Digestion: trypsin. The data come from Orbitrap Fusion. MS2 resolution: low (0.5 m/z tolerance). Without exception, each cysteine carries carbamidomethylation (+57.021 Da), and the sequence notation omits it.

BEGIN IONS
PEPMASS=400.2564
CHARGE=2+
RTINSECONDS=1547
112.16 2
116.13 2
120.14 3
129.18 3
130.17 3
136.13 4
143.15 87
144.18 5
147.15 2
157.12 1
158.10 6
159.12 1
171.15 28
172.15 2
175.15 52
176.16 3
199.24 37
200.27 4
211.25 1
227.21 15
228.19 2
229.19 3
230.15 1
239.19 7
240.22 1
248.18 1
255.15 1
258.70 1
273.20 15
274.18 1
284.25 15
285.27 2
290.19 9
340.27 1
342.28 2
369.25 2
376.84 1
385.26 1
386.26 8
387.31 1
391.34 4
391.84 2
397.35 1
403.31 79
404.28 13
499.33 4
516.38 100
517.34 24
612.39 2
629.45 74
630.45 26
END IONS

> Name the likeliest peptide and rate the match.
1) GLLIIDR (99%)

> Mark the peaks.
175.15 = y1, 290.19 = y2, 403.31 = y3, 516.38 = y4, 629.45 = y5, 171.15 = b2, 284.25 = b3, 158.10 = y1-NH3, 273.20 = y2-NH3, 386.26 = y3-NH3, 499.33 = y4-NH3, 143.15 = a2, 391.34 = precursor-H2O^2, 387.31 = y3-NH3 isotope, 404.28 = y3 isotope, 517.34 = y4 isotope, 630.45 = y5 isotope

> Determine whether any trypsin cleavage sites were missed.
Missed cleavages: none.

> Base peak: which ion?
Assignment for m/z 516.38: y4, i.e. the last 4 residues (IIDR), charge 1+.

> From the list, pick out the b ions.
b2 and b3.

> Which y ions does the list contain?
y1, y2, y3, y4 and y5.